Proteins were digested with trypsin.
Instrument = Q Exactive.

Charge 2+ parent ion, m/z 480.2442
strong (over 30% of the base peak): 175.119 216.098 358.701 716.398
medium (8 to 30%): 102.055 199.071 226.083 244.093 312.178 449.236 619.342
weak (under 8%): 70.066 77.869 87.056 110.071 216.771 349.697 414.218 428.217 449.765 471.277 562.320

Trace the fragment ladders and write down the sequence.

The precursor sits at m/z 480.2442 with charge 2+, so the neutral mass is 958.474 Da.

y series, read from the C-terminus, beginning at water plus a proton (19.018):
y1 175.119: +156.101 = R
y2 312.178: +137.059 = H
y3 449.236: +137.058 = H
y4 562.320: +113.084 = L/I
y5 619.342: +57.022 = G
y6 716.398: +97.056 = P
Interval from the last y ion to the full peptide (MH+): 243.08 = a gap that could be D + Q, or E + N, or G + W

Sequence with mass gaps: [gap 243.08]PGLHHR. L = Leu or Ile.

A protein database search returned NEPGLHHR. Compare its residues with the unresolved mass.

243.08 Da is NE, whose residues add up to 243.086.
Whole peptide: calculated 958.473 Da, measured 958.474.

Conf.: confident, 99%
Interpreted peaks: 175.119 [y1], 312.178 [y2], 449.236 [y3], 562.320 [y4], 619.342 [y5], 716.398 [y6], 358.701 [y6++], 244.093 [b2], 414.218 [y7-H2O++], 226.083 [b2-H2O], 87.056 [a1], 216.098 [a2], 70.066 [immonium P], 102.055 [immonium E], 110.071 [immonium H]